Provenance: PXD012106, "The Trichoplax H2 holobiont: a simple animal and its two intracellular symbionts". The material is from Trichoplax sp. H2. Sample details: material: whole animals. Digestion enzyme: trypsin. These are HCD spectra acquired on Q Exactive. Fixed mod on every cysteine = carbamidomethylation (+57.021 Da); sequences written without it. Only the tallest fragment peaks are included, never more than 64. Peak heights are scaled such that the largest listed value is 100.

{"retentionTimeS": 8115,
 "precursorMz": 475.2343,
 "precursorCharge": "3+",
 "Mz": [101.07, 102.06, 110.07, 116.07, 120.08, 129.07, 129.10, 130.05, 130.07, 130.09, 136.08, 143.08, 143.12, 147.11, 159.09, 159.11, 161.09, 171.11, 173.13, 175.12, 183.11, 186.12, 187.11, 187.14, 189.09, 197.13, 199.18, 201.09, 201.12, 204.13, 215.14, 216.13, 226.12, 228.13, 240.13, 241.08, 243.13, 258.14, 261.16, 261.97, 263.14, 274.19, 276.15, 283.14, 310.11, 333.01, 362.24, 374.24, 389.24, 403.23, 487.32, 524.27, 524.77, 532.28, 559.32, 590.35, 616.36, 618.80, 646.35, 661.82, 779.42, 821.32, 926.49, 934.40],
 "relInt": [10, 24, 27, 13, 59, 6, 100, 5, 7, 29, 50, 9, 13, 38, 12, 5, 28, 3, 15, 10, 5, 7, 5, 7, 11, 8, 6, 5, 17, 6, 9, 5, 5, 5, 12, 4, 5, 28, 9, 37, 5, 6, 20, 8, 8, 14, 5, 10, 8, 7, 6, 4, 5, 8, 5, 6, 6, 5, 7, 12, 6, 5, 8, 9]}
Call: TSGDHFYNLIEK
Assignment confidence: 99%
Annotation: 102.06 imm E, 110.07 imm H, 120.08 imm F, 129.10 y1-18, 130.09 y1-17, 136.08 imm Y, 147.11 y1, 161.09 a2, 189.09 b2, 215.14 internal IE-28, 228.13 internal NL, 243.13 internal IE, 258.14 y2-18, 276.15 y2, 310.11 internal GDH, 389.24 y3, 532.28 y8^2+, 616.36 y5, 661.82 y11^2+, 779.42 y6, 926.49 y7